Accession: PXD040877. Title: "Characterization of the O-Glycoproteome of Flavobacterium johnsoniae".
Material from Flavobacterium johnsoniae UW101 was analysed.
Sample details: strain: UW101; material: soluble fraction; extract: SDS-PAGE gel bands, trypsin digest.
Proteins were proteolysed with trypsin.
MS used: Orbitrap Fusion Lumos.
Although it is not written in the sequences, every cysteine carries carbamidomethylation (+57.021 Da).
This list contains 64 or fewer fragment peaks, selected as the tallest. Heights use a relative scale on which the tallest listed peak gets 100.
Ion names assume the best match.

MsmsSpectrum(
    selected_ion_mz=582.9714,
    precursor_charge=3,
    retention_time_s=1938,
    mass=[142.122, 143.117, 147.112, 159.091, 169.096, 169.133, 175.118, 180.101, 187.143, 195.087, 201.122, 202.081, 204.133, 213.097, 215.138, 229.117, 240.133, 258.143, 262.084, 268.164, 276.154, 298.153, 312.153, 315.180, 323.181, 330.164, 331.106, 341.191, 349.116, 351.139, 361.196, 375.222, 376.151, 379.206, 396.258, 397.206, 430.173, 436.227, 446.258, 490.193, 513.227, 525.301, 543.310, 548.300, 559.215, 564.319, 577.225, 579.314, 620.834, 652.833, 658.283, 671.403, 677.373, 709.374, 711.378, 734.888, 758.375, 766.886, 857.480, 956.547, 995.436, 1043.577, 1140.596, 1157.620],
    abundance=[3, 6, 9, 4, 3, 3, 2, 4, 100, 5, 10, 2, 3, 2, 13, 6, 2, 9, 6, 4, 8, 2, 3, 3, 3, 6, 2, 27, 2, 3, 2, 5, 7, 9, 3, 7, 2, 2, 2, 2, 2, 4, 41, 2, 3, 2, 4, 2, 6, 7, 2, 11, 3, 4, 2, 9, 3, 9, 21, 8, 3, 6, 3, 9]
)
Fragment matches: 147.11: y1, 159.09: imm. W, 169.10: internal PA, 187.14: a2, 201.12: internal LD-28, 202.08: internal NS, 215.14: b2, 229.12: internal LD, 258.14: y2-18, 262.08: internal M(+15.99)N, 268.16: internal PAV, 276.15: y2, 312.15: b3-18, 315.18: internal WK, 330.16: b3, 331.11: internal M(+15.99)NS-18, 349.12: internal M(+15.99)NS, 375.22: y3, 376.15: internal DLM(+15.99), 396.26: internal KPAV, 397.21: internal PAVE, 446.26: y4, 490.19: internal DLM(+15.99)N, 525.30: y5-18, 543.31: y5, 579.31: y10^2+, 620.83: y11-64^2+, 652.83: y11^2+, 671.40: y6, 677.37: y12-64^2+, 709.37: y12^2+, 734.89: y13-64^2+, 758.38: y13-17^2+, 766.89: y13^2+, 857.48: y7, 956.55: y8, 1043.58: y9, 1140.60: y10-17, 1157.62: y10
Interpretation: TLDLM(+15.99)NSVWKPAVEK
Est. probability: 0.99
Alternatives: -
Order not fixed by the main ion series: T1-L2